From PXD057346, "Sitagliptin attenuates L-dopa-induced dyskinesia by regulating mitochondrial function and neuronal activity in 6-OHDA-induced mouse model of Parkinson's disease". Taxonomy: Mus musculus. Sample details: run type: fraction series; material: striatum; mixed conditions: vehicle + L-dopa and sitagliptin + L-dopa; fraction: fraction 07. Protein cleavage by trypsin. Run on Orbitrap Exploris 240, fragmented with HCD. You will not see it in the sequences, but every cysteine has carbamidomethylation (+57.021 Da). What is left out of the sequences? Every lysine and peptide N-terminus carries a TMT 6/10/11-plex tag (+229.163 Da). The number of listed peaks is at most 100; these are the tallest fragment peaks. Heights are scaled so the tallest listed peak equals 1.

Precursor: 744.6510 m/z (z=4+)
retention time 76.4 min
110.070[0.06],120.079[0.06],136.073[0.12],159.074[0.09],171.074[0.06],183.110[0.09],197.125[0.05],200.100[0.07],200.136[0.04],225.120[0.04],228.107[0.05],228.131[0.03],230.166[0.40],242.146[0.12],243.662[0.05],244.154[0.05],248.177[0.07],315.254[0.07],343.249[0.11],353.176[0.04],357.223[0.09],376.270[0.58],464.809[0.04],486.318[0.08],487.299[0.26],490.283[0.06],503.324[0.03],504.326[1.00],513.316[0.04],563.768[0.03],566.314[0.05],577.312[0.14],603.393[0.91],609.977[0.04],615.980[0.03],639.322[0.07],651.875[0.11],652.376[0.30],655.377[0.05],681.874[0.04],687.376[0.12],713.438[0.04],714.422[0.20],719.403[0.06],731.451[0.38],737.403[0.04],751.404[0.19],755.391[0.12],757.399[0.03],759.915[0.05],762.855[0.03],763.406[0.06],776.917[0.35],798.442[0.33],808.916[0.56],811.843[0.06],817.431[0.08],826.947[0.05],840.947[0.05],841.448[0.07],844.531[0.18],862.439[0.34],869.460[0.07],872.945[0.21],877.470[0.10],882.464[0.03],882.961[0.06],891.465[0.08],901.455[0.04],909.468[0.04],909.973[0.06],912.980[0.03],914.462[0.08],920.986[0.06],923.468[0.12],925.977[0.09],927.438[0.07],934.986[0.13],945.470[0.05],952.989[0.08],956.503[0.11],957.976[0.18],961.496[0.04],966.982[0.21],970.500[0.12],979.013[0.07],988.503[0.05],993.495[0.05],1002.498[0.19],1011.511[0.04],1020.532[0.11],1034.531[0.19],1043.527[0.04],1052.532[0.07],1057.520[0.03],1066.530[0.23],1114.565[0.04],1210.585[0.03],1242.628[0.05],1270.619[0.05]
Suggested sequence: LM[+15.9949]SLGDIRLEQDQTSAQLQVQK
Assignment confidence: very strong, 99%
Modified residues: oxidation on M2
Chemical formula: C121[13C]8H221N33[15N]2O42S
Calculated mass: 2974.6163 Da
Explained intensity: 63%
Measured neutral mass: 2974.575 Da
Interpreted peaks: 159.07: internal SA, 200.10: internal AQ, 200.14: internal QV-CO, 228.13: internal QV, 230.17: cleaved tag, 242.15: internal QL, 244.15: y2-NH3++, 315.25: a1, 343.25: b1, 376.27: y1, 486.32: y2-H2O, 487.30: y2-NH3, 490.28: b2, 504.33: y2, 513.32: b3-CH4SO, 566.31: b8++, 577.31: b3, 603.39: y3, 687.38: b10++, 713.44: y4-H2O, 714.42: y4-NH3, 731.45: y4, 751.40: b11++, 798.44: b6-CH4SO, 808.92: b12++, 844.53: y5, 862.44: b6, 872.95: b13++, 914.46: b14-H2O++, 923.47: b14++, 957.98: b15-H2O++, 966.98: b15++, 993.50: b16-H2O++, 1002.50: b16++, 1057.52: b17-H2O++, 1066.53: b17++, 1114.57: b18-NH3++